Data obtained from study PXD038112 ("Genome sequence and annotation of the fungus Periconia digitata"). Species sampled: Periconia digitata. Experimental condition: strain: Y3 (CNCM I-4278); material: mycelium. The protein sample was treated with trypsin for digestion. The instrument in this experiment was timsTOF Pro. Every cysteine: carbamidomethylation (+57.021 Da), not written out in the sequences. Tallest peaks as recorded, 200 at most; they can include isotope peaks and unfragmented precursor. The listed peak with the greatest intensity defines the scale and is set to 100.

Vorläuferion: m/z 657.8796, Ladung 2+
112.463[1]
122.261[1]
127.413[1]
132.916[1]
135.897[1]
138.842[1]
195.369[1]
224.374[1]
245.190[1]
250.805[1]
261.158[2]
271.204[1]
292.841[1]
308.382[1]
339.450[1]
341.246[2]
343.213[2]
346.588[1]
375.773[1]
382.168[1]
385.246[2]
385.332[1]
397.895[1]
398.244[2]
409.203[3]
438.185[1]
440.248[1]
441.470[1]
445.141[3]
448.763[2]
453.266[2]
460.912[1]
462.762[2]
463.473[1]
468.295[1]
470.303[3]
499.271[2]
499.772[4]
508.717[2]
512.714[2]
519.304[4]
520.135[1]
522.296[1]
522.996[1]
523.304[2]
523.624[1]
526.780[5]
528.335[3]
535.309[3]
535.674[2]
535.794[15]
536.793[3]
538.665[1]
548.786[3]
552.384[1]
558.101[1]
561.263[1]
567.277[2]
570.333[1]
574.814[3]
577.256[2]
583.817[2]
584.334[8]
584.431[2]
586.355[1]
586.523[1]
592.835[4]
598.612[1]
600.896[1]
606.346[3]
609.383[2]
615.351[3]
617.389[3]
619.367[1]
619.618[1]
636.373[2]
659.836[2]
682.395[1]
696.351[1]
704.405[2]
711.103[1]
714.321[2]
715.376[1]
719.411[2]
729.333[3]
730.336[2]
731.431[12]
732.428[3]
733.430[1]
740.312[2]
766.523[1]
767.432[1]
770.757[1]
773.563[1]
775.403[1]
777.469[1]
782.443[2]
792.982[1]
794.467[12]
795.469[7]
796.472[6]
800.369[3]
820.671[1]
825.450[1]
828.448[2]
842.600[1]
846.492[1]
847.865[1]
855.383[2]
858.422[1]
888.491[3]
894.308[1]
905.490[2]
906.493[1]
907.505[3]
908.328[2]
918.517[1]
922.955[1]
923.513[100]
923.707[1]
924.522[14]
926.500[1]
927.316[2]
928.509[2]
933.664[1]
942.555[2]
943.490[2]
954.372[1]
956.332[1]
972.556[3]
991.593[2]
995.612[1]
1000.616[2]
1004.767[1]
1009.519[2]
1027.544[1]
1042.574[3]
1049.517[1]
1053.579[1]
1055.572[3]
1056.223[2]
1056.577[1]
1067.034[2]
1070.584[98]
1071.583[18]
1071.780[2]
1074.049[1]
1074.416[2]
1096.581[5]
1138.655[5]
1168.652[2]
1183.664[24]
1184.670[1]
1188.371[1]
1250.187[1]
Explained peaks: 261.158 int(FL), 341.246 b3, 453.266 b4-NH3, 470.303 b4, 526.780 b9-H2O^2, 535.794 b9^2, 583.817 b10-NH3^2, 584.334 b5, 731.431 y6, 732.428 y6 isotope, 733.430 y6 2nd isotope, 794.467 b7, 795.469 b7 isotope, 796.472 b7 2nd isotope, 828.448 y7-NH3, 905.490 b8-H2O, 906.493 b8-H2O isotope, 923.513 b8, 924.522 b8 isotope, 1070.584 b9, 1071.583 b9 isotope, 1168.652 y10-H2O, 1183.664 b10, 1184.670 b10 isotope
Matches:
#1 KVIENPLEFLL (almost certain)
PTMs: none | Intensity explained: 65% | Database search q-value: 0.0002 | Taxon: Periconia digitata | Residues the ladder does not order: K1-I3, P6-L7